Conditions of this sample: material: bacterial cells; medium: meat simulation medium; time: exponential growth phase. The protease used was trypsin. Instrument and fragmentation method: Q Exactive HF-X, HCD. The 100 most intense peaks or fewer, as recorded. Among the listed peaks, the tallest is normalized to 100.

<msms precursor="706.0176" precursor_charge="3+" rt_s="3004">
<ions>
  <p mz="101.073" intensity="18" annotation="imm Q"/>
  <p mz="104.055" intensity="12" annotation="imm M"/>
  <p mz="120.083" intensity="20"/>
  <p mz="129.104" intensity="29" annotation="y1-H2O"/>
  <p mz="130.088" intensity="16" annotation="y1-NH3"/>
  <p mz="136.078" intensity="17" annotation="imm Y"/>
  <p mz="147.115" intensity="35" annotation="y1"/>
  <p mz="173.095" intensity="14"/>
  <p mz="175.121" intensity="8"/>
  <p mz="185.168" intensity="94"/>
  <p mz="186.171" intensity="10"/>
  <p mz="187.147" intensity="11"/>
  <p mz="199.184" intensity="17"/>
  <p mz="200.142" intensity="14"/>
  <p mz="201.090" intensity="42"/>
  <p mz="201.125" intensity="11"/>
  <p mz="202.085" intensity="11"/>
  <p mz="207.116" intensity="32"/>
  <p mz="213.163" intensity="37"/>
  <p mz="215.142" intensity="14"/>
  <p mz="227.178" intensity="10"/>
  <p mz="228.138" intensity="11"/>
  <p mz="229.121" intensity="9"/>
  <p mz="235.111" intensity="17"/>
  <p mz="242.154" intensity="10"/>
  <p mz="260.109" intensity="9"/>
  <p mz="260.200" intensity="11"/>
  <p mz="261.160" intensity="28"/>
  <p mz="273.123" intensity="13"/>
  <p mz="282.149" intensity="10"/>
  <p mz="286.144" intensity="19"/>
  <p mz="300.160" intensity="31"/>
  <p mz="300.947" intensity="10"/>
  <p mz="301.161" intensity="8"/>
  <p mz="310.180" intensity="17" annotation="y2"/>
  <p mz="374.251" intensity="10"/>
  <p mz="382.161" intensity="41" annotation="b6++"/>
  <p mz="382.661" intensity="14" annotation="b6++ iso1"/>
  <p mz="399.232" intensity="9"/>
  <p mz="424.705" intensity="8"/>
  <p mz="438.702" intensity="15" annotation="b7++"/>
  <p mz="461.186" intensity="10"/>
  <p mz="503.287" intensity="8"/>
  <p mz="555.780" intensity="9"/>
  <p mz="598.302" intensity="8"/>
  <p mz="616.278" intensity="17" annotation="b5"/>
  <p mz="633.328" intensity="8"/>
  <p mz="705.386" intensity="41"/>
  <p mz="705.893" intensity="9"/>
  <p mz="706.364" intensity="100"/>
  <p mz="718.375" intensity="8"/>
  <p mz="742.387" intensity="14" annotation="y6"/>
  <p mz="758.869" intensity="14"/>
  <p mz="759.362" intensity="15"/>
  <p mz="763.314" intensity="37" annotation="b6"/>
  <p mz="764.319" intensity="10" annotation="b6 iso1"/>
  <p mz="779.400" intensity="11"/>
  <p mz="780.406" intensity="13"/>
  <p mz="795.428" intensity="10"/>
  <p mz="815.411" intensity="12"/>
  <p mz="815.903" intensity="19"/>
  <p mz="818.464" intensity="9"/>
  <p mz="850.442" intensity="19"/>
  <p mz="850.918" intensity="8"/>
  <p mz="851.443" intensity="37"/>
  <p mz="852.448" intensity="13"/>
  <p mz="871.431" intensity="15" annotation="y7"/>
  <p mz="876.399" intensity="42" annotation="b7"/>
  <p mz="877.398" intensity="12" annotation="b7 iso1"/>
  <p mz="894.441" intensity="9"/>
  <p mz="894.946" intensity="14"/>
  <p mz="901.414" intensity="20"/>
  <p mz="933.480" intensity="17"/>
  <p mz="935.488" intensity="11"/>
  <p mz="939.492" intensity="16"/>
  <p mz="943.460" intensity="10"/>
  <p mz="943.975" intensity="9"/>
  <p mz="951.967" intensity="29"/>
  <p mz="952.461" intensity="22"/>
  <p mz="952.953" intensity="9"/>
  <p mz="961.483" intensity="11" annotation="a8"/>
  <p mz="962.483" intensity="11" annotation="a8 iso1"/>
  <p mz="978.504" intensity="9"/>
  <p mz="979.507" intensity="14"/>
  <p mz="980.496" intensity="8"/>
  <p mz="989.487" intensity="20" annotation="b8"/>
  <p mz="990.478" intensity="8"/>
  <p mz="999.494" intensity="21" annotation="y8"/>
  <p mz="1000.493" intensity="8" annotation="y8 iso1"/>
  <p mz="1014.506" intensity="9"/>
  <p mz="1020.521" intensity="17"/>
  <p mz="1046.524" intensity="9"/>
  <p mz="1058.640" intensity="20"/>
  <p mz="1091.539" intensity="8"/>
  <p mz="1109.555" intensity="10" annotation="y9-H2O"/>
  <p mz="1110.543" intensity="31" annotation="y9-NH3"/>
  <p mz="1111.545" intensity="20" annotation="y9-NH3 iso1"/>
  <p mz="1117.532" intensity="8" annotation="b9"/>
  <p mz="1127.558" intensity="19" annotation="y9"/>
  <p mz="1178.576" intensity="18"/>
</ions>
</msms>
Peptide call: DRDTQM(ox)LLQQETM(ox)ALYK (0.99)
Mods: oxidation on M6 and oxidation on M13
Molecular formula: C88H146N24O32S2
Precursor error: +15.7 ppm
Measured neutral mass: 2115.031 Da
Order taken from the database: D1-Q5, T12-L15
Looks chimeric with: EAVMQAFEAGDIK [z=2] - b2 (201.090), y2 (260.200), b3 (300.160), y5 (503.287), y7 (779.400), y8 (850.442), y9 (978.504)